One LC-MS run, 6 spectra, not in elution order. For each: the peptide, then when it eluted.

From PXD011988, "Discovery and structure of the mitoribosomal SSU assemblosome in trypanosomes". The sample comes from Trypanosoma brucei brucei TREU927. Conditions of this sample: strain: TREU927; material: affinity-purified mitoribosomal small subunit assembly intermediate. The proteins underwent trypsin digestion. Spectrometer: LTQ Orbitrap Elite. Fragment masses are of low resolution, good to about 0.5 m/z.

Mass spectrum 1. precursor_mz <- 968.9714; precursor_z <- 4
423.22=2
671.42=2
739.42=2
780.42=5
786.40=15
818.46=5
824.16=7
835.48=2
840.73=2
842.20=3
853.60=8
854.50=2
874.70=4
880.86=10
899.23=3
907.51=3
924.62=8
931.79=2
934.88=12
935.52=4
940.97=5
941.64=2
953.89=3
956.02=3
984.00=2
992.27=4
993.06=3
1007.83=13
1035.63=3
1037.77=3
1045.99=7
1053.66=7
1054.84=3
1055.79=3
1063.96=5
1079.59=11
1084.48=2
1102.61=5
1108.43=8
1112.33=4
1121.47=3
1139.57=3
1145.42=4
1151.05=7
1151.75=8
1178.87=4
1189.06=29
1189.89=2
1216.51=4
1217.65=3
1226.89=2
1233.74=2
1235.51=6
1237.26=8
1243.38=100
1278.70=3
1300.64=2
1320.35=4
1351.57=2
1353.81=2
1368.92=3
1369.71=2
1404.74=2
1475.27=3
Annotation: 423.22 [y3+], 739.42 [y6+], 853.60 [y7+], 924.62 [y8+], 1053.66 [y9+], 1404.74 [y12+], 842.20 [b15++], 899.23 [b16++], 934.88 [b17++], 992.27 [b18++], 1178.87 [b22++], 786.40 [b22+++], 1235.51 [b23++], 1278.70 [b24++], 1475.27 [b27++], 1007.83 [b28+++], 1108.43 [b31+++], 1189.06 [b33+++], 1243.38 [b34+++], 835.48 [y7-H2O+], 907.51 [y8-NH3+], 1035.63 [y9-H2O+], 880.86 [b25-H2O+++ or b25-NH3+++], 1079.59 [b30+++ or y30-NH3+++], 854.50 [y7+ M+1], 1054.84 [y9+ M+1]
Suggested sequence: ELHQLLGRPHSLEATNADGSNDLSTYEANTSQLYK, high
RT (min): 41.8

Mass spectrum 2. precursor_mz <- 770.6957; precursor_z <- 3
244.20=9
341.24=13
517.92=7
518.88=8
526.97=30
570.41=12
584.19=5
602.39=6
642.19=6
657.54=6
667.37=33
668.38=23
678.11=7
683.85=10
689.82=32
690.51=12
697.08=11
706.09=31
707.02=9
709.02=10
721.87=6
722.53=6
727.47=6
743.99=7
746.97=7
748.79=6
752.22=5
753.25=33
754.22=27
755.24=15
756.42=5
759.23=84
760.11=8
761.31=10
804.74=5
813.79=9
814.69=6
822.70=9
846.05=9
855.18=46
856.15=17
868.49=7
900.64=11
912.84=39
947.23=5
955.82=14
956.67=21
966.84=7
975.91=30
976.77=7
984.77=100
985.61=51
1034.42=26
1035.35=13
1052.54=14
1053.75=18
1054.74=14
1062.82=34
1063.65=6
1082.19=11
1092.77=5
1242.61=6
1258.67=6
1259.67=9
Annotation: 341.24 [y3+], 667.37 [y7+], 868.49 [y9+], 1052.54 [y11+], 526.97 [y11++], 657.54 [y14++], 706.09 [y15++], 855.18 [y18++], 912.84 [y19++], 955.82 [y20++], 984.77 [y21++], 689.82 [y22+++], 1062.82 [y23++], 709.02 [y23+++], 244.20 [b2+], 602.39 [b6+], 900.64 [b9+], 1258.67 [b13+], 721.87 [b15++], 822.70 [b17++], 846.05 [y18-H2O++], 570.41 [y12++ or y6+], 697.08 [y15-H2O++ or b22-H2O+++], 1034.42 [y22++ or y11-H2O+], 1053.75 [y23-H2O++ or b22++]
Suggested sequence: WGVGSDGLKPSSSPSNSPGGDHGK, high
RT (min): 16.4

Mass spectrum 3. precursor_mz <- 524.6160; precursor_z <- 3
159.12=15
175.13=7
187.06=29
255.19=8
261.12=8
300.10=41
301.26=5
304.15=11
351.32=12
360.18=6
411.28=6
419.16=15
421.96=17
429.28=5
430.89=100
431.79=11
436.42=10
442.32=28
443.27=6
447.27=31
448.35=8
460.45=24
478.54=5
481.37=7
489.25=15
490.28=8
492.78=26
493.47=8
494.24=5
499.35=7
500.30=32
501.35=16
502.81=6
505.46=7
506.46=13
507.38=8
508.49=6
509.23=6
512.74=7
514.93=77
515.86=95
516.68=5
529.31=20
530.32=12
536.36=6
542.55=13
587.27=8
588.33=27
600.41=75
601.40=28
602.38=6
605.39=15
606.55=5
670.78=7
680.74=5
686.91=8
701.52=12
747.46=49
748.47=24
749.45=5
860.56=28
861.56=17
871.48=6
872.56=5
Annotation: 175.13 [y1+], 360.18 [y3+], 489.25 [y4+], 588.33 [y5+], 701.52 [y6+], 351.32 [y6++], 536.36 [y9++], 300.10 [b5++], 871.48 [b7+], 436.42 [b7++], 492.78 [b8++], 542.55 [b9++], 670.78 [b11++]
Suggested sequence: KQPFPC[+57.0215]IIVEQGR, high
RT (min): 30.7

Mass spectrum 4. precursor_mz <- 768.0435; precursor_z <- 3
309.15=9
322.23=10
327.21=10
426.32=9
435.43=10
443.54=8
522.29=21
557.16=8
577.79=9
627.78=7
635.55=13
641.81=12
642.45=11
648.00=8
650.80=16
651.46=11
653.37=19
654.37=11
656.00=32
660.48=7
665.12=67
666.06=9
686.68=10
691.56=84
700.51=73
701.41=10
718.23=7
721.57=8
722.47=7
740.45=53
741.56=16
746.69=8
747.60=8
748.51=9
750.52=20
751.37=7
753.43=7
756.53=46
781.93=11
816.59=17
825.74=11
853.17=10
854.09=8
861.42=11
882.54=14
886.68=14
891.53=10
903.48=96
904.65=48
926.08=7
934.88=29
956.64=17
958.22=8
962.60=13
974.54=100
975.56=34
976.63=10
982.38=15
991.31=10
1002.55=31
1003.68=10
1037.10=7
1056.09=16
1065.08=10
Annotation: 322.23 [y2+], 435.43 [y3+], 522.29 [y4+], 653.37 [y5+], 740.45 [y6+], 903.48 [y7+], 1002.55 [y8+], 665.12 [y11++], 721.57 [y12++], 861.42 [b7+], 974.54 [b8+], 650.80 [b11++], 700.51 [b12++], 781.93 [b13++], 825.74 [b14++], 991.31 [b17++], 656.00 [y11-H2O++], 577.79 [b10-H2O++], 641.81 [b11-H2O++], 691.56 [b12-H2O++], 816.59 [b14-H2O++], 327.21 [b3-H2O+ or y5++], 741.56 [y6+ M+1], 904.65 [y7+ M+1], 975.56 [b8+ M+1], 1003.68 [y8+ M+1]
Suggested sequence: C[+57.0215]LAMHFTLPTQVYSMSLFR, high
RT (min): 72.3

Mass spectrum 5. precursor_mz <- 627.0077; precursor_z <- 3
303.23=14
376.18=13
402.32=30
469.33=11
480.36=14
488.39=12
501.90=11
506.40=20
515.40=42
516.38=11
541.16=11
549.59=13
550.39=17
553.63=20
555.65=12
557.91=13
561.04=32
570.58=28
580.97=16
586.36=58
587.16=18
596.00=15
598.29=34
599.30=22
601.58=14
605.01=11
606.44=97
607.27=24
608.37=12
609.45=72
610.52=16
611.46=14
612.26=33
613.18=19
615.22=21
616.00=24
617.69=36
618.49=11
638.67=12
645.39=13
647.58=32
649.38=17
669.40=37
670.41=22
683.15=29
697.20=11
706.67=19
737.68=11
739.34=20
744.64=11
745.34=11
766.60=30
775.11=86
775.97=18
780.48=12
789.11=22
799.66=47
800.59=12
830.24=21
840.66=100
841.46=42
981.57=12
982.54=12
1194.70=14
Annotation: 303.23 [y2+], 402.32 [y3+], 515.40 [y4+], 586.36 [y5+], 799.66 [y7+], 616.00 [y11++], 550.39 [b5+], 649.38 [b6+], 981.57 [b9+], 541.16 [b10++], 1194.70 [b11+], 598.29 [b11++], 647.58 [b12++], 683.15 [b13++], 789.11 [b15++], 516.38 [y4+ M+1], 587.16 [y5+ M+1], 800.59 [y7+ M+1]
Suggested sequence: YATDVVFNAVNVALVQR, high
RT (min): 68.4

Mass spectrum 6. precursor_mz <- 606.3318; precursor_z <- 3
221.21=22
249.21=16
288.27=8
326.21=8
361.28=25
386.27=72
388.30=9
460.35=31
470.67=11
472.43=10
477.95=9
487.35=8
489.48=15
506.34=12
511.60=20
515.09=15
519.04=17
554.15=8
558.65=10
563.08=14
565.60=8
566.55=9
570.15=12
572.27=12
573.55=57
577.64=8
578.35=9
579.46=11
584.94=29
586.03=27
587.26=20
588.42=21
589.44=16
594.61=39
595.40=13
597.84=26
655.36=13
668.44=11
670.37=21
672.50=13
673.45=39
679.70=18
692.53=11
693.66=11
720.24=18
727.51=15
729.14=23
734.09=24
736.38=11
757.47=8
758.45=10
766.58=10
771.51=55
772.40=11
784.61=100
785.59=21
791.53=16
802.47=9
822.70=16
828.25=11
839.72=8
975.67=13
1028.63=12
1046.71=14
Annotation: 361.28 [y3+], 771.51 [y7+], 386.27 [y7++], 472.43 [y9++], 573.55 [y11++], 672.50 [b6+], 975.67 [b9+], 572.27 [b11++], 729.14 [b14++], 1028.63 [b10-H2O+], 460.35 [y4+ or b4+], 679.70 [y13++ or b13++], 772.40 [y7+ M+1]
Suggested sequence: AFQLLVSDTAPDVVVSR, high
RT (min): 56.0